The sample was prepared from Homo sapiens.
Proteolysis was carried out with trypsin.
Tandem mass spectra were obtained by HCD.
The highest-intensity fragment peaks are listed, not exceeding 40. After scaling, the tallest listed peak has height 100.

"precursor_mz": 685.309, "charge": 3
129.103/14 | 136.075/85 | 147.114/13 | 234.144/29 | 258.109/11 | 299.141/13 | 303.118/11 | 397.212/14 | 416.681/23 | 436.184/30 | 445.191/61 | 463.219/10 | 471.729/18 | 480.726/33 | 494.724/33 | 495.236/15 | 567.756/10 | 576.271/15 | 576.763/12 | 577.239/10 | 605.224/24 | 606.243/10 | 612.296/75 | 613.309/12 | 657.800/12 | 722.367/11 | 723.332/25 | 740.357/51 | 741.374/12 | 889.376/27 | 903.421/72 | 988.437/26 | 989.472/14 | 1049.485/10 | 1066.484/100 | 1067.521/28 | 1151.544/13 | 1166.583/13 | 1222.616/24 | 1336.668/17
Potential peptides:
1. [Acetyl]-C[Carbamidomethyl]HAGHLNGVYYQGGTYSK: very high
Molecular formula: C90H128N26O28S
Monoisotopic mass: 2052.9112 Da
Intensity explained: 70%
Backbone bonds with an ion: 10 of 17
From protein: Fibrinogen gamma chain (FGG, P02679)
Observed mass: 2052.905 Da
Order not shown by the fragments: C1-H5, L6-N7, G13-T15
Marked peaks:
129.103,y1-H2O
136.075,imm. Y
147.114,y1
234.144,y2
303.118,b5++
397.212,y3
416.681,b7++
436.184,b8-H2O++
445.191,b8++
494.724,b9++
605.224,b5
612.296,y6
657.800,b11++
723.332,y7-NH3
740.357,y7
889.376,b8
903.421,y8
988.437,b9
1066.484,y9